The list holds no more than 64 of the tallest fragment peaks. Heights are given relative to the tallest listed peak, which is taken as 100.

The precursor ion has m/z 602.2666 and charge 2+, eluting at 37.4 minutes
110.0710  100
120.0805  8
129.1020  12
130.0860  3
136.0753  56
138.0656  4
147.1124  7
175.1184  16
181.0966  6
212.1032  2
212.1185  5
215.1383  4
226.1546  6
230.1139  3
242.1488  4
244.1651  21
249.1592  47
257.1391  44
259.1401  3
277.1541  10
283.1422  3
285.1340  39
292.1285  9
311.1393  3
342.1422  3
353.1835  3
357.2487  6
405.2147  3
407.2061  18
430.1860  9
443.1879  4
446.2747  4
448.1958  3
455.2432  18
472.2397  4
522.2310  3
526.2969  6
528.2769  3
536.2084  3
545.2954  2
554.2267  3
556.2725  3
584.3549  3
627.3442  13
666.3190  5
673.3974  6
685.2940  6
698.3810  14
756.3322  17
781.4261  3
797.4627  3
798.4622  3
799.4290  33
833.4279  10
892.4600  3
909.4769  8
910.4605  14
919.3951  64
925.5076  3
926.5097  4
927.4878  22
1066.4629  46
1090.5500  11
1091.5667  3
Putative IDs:
#1 HFYAYDMTR [near certain, 99%]
Modified residues: none
Molecular formula: C55H74N14O15S
Error: +0.6 ppm
Explained intensity: 54%
Cleavages seen: 7 of 8
Measured neutral mass: 1202.519 Da
Order not fixed by the main ion series: M7-T8
Annotation:
110.0710 Imm-H
120.0805 Imm-F
136.0753 Imm-Y
175.1184 y1
257.1391 a2
259.1401 y2-NH3
283.1422 internal-FY-CO
285.1340 b2
311.1393 internal-FY
407.2061 y3
430.1860 b3-H2O
448.1958 b3
522.2310 y4
685.2940 y5
756.3322 y6
919.3951 y7
1066.4629 y8

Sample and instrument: Conditions of this sample: organism: Brassica napus; material: rapeseed protein isolate; extract: alkaline extraction, acid precipitation, soluble at pH 7.2, ultrafiltration 3 kDa. Peptides were generated by digestion with trypsin. Fragment spectra were generated by HCD and measured on Orbitrap Exploris 480.